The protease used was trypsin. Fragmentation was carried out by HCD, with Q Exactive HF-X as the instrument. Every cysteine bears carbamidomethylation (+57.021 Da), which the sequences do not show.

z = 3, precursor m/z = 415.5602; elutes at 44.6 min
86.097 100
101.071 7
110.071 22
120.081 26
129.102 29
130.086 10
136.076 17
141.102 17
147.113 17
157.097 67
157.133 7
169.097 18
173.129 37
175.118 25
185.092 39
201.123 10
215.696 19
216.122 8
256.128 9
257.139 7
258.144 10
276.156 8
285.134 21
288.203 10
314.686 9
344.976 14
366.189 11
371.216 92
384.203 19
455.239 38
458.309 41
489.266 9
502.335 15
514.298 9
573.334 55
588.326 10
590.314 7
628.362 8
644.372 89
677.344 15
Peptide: HFVALSTNVEK
Probability: 0.99
Not ruled out: nothing close
Calculated mass: 1243.6561 Da | Matched intensity: 36% | Bond coverage: 8 of 10 | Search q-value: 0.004 | Stretches of unproven order: H1-F2, N8-V9
Fragment matches: 86.097 = immonium L/I, 455.239 = b4, 129.102 = y1-18, 120.081 = immonium F, 110.071 = immonium H, 285.134 = b2, 384.203 = b3, 147.113 = y1, 677.344 = y6, 366.189 = b3-18, 130.086 = y1-17, 258.144 = y2-18, 489.266 = y4, 276.156 = y2, 257.139 = a2, 590.314 = y5